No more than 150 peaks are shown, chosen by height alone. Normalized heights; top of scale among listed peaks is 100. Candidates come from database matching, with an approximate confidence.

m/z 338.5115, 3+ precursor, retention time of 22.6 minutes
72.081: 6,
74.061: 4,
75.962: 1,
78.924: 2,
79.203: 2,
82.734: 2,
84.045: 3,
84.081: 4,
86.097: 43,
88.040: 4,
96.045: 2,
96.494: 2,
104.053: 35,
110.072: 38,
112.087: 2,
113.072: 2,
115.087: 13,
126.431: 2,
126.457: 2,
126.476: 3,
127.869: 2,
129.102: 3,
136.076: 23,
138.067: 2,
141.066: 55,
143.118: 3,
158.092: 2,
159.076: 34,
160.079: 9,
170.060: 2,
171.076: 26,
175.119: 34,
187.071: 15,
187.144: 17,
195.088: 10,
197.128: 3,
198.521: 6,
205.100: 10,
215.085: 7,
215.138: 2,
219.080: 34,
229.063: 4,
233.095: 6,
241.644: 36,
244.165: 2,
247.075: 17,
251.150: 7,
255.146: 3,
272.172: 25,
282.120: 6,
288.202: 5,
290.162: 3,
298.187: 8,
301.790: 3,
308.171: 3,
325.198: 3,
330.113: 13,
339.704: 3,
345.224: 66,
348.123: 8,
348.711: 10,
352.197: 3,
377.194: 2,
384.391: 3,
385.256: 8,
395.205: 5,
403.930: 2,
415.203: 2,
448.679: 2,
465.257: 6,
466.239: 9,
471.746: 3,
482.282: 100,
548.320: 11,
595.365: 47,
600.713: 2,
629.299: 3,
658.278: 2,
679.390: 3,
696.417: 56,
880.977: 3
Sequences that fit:
* ADMTLHGLR, probability 99%
PTMs: none
Chemical formula: C42H72N14O13S
Precursor mass error: +0.3 ppm
Explained intensity: 71%
Backbone bonds with an ion: 8 of 8
Species: Sordaria macrospora
Order not fixed by the main ion series: none
What each peak is: Imm-T 74.06, Imm-L/I 86.10, Imm-D 88.04, Imm-M 104.05, Imm-H 110.07, Imm-R-17 112.09, y1-17 158.09, a2 159.08, a2 13C 160.08, y1 175.12, b2 187.07, int(TL-28) 187.14, int(TL-18) 197.13, int(MT-28) 205.10, int(MT-18) 215.09, int(TL) 215.14, int(DM-28) 219.08, int(MT) 233.10, y4^2+ 241.64, int(DM) 247.08, int(LH) 251.15, y2 288.20, y5^2+ 298.19, int(LHG) 308.17, int(DMT-18) 330.11, y3 345.22, int(DMT) 348.12, y6^2+ 348.71, int(TLH) 352.20, y4-17 465.26, y8^2+ 471.75, y4 482.28, y5 595.37, y6-17 679.39, y6 696.42
Likely interfering peptide: HGSLAYLPR, charge 3, m/z 338.52; its peaks: b2 195.09, y2 272.17, b3 282.12, y3 385.26, b4 395.21, b5 466.24, y4 548.32, b6 629.30

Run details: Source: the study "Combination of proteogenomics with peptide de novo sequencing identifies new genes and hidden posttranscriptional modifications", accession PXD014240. This sample is of Sordaria macrospora origin. Recorded for this sample: strain: R19027 (wild type); genotype: wild type; genome: PRJNA391581; material: mycelium; time: 7 days; medium: BMM liquid medium; method: trypsin digestion, pH 8. Protease: trypsin.